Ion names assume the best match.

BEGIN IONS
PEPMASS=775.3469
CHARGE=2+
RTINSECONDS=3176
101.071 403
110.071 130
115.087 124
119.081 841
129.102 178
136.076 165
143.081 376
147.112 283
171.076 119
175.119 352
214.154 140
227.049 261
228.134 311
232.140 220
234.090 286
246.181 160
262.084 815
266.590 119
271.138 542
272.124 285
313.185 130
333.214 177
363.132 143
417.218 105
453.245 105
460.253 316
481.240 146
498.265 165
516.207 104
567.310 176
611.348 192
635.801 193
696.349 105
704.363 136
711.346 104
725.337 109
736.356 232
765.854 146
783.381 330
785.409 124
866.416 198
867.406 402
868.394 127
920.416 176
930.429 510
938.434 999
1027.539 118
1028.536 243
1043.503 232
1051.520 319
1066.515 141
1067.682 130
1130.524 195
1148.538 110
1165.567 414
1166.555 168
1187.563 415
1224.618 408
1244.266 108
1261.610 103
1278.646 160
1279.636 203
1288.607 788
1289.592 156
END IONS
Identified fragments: 262.084 b2, 1288.607 y12, 1187.563 y11, 783.381 y7, 234.090 a2, 147.112 y1, 1043.503 y9, 1130.524 y10, 635.801 y12-18^2, 129.102 y1-18, 333.214 y3, 567.310 y5, 246.181 y2, 363.132 b3, 696.349 y6
First choice: TC(+57.02)TGSM(+15.99)LSESFSVK (98%)
Modified residues: carbamidomethylation on C2 and oxidation on M6 | Theoretical neutral mass: 1548.6800 Da | Mass error: -0.5 ppm | Cleavages seen: 10 of 13 | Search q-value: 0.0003

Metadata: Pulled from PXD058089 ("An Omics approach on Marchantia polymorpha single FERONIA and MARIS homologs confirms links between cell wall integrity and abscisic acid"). The origin of the sample is Marchantia polymorpha. The proteins had been digested by trypsin. Recorded with HCD fragmentation (instrument: Q Exactive Plus).